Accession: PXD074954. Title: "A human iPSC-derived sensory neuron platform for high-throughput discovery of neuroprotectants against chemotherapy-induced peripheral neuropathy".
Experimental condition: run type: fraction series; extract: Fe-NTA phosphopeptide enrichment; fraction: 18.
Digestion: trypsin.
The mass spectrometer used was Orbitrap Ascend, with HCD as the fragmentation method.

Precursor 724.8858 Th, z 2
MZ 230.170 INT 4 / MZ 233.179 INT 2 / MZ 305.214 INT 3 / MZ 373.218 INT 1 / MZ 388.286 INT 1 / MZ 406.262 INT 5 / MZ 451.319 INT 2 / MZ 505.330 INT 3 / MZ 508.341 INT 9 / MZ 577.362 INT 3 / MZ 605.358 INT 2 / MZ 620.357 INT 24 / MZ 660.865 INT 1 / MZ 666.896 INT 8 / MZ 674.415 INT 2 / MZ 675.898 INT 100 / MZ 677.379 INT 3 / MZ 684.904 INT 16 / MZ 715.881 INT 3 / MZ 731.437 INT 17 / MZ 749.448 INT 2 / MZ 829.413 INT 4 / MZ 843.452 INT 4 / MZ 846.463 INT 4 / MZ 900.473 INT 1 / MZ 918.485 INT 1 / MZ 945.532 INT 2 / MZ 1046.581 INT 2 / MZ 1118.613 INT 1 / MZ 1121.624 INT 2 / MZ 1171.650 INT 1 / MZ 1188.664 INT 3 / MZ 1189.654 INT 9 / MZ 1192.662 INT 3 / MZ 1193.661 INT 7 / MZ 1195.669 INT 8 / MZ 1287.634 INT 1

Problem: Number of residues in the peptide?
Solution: Residues: 8.

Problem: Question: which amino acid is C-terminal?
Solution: Lysine [K].

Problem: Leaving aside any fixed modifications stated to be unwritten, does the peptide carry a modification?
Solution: Yes. Modification(s): a TMTpro tag on the N-terminus, phosphorylation on S6 and a TMTpro tag on K8.

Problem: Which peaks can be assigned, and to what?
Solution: y1 at 451.319 | y2 at 508.341 | y5 at 829.413 | b1 at 406.262 | b2 at 505.330 | b3 at 620.357 | b4 at 677.379 | y3-H3PO4 at 577.362 | y4-H3PO4 at 674.415 | y5-H3PO4 at 731.437 | y6-H3PO4 at 846.463 | y7-H3PO4 at 945.532 | b6-H3PO4 at 843.452 | b7-H3PO4 at 900.473 | parent-H3PO4++ at 675.898 | parent-H2O++ at 715.881 | tag ion at 305.214

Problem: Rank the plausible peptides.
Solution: [+304.2071]-TVDGPS[+79.9663]GK[+304.2071] (high, 99%)

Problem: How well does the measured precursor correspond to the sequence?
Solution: m/z (calc) = 724.8857; error = +0.1 ppm.